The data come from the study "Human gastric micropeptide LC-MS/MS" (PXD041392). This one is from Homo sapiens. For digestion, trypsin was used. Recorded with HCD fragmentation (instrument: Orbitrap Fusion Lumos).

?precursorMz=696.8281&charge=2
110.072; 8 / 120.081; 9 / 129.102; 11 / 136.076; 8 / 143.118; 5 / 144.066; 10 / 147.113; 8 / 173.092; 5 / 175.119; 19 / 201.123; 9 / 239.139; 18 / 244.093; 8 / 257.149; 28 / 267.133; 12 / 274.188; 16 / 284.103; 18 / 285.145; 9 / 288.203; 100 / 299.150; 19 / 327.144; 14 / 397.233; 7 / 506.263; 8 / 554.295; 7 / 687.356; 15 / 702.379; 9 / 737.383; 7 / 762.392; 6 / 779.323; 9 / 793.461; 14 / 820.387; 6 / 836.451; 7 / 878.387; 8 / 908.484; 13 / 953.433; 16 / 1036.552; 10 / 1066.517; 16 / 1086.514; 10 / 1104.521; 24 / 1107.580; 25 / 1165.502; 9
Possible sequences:
#1 (+26.02)-YHLGAYTGDDVR, 0.35
Precursor neutral mass: 1391.642 Da
Peak annotations: 110.072 = Imm-H, 136.076 = Imm-Y, 175.119 = y(1), 274.188 = y(2), 299.150 = a(2), 327.144 = b(2), 953.433 = y(9), 1066.517 = y(10)